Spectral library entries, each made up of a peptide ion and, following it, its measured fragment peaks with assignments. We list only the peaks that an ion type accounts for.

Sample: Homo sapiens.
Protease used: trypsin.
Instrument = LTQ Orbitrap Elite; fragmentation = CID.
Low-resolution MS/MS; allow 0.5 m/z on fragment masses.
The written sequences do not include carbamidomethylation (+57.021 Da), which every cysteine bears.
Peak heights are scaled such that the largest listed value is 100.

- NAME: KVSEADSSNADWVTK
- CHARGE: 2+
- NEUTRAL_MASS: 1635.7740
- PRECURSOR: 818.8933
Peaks
533.31 (81) y4 | 630.33 (80) b6 | 699.37 (28) b7-H2O | 755.23 (33) y14++ | 920.54 (41) y8 | 1007.59 (100) y9 | 1008.53 (58) y9 13C | 1104.54 (72) b11 | 1105.68 (22) b11 13C | 1193.65 (42) y11
1389.67 (27) b13 | 1409.80 (65) y13
$$$$
Match confidence: confident, 99%